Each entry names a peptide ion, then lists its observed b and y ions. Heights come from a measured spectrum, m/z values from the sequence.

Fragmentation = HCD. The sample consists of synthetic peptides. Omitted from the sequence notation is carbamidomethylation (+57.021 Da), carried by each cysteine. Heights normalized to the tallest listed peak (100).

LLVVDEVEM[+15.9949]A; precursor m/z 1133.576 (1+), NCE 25
> 227.175/16 b2
> 237.090/22 y2
> 326.244/29 b3
> 366.133/24 y3
> 425.312/14 b4
> 465.201/19 y4
> 540.339/14 b5
> 594.244/11 y5
> 669.382/100 b6
> 709.271/18 y6
> 768.450/55 b7
> 808.339/12 y7
> 897.493/36 b8
> 907.408/7 y8
> 1044.528/37 b9

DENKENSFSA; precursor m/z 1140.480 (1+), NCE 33
> 177.087/2 y2
> 245.077/52 b2
> 324.155/3 y3
> 359.120/42 b3
> 487.215/32 b4
> 525.230/4 y5
> 616.257/100 b5
> 730.300/38 b6
> 782.368/22 y7
> 817.332/24 b7
> 896.411/13 y8
> 964.401/11 b8
> 1025.453/4 y9
> 1051.433/9 b9

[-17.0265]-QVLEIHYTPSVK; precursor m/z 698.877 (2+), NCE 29
> 147.113/50 y1
> 211.108/1 b2
> 246.181/20 y2
> 324.192/53 b3
> 333.213/10 y3
> 416.222/44 y7^2
> 430.266/75 y4
> 453.234/61 b4
> 472.764/38 y8^2
> 484.248/3 b8^2
> 531.314/38 y5
> 537.285/17 y9^2
> 566.318/9 b5
> 593.827/23 y10^2
> 694.377/67 y6
> 703.377/53 b6
> 831.436/100 y7
> 866.441/30 b7
> 944.520/31 y8
> 967.488/52 b8
> 1064.541/2 b9
> 1073.563/11 y9
> 1151.573/20 b10
> 1186.647/2 y10
> 1250.642/14 b11